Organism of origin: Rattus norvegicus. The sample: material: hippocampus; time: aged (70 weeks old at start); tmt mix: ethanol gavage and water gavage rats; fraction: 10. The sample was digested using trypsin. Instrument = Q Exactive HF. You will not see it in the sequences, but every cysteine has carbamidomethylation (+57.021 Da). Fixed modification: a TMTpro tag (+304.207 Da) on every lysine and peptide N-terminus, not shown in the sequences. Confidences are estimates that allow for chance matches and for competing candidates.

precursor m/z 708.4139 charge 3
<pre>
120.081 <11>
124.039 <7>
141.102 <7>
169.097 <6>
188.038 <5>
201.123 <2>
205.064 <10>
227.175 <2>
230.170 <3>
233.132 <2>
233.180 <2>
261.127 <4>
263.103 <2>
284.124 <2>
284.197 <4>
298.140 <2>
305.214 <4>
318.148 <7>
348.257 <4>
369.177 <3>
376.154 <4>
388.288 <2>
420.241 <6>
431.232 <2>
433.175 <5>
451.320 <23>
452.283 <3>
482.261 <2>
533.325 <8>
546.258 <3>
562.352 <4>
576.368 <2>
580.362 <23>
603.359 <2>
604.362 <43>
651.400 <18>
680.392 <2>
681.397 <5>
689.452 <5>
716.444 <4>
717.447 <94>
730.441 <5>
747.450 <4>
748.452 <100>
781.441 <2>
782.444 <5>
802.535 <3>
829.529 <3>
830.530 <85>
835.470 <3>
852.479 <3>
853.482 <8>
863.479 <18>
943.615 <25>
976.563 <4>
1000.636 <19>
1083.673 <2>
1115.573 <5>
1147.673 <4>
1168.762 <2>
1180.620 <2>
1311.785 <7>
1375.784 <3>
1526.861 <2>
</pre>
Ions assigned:
ion	m/z
y1	451.320
y2	580.362
y3	651.400
y4	748.452
y5	863.479
y6	976.563
y8	1180.620
b1	420.241
b2	533.325
b3	604.362
b4	717.447
b5	830.530
b6	943.615
b7	1000.636
b8	1147.673
b10	1375.784
y2-H2O	562.352
y4-H2O	730.441
b8-CH4SO	1083.673
b10-CH4SO	1311.785
a3	576.368
a4	689.452
a5	802.535
int(PA-CO)	141.102
int(PA)	169.097
int(GM[Oxidation])	205.064
int(IL)	227.175
int(M[Oxidation]L-CO)	233.132
int(M[Oxidation]L)	261.127
int(DPA)	284.124
int(LLG)	284.197
int(PAE)	298.140
int(LGM[Oxidation])	318.148
int(M[Oxidation]LD)	376.154
int(LLGM[Oxidation])	431.232
int(GM[Oxidation]LD)	433.175
intact tag	305.214
Putative peptide: DLAILLGM[Oxidation]LDPAEK (99%)
Modifications: oxidation on M8; Molecular formula: C83[13C]14H165N17[15N]4O28S; Theoretical neutral mass: 2122.2205 Da; Mass error: -0.3 ppm; Share of listed intensity explained: 85%; Cleavages seen: 13 of 13; Protein match: Peroxiredoxin-6 (Prdx6, O35244); Residues: 109-122; Observed mass: 2122.220 Da; Residues the ladder does not order: none